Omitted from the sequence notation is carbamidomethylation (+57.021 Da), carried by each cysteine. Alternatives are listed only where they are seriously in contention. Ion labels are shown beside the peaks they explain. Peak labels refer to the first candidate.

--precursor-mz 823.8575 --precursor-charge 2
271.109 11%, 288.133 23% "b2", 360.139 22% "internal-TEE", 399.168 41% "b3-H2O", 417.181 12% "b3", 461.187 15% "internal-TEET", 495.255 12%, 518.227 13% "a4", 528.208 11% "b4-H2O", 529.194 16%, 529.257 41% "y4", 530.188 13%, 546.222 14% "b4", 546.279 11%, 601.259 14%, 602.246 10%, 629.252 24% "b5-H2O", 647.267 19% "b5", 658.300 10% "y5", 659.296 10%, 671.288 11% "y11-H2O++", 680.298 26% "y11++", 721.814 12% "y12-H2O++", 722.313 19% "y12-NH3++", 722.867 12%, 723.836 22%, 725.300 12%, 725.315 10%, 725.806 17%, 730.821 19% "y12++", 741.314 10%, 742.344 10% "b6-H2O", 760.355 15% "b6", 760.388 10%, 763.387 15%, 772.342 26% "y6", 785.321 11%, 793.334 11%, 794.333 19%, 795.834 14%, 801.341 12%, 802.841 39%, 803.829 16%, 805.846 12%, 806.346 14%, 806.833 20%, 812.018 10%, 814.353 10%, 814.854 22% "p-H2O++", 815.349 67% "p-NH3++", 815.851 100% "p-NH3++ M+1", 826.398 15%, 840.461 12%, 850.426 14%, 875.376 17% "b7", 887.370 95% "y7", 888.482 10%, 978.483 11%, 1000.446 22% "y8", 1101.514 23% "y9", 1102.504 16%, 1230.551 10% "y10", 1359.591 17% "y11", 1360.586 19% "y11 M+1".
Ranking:
  WTEETIDNEHMNK (0.99)
Modified residues: none
Monoisotopic mass: 1645.7042 Da
Intensity explained: 62%
Bond coverage: 9 of 12
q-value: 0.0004
Measured neutral mass: 1645.700 Da

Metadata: organism=Adineta vaga. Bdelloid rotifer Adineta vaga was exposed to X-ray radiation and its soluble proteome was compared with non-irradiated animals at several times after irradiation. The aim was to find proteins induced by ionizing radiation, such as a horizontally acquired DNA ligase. Sample details: material: whole animal soluble protein extract. Digestion enzyme: trypsin. Instrument = timsTOF Pro.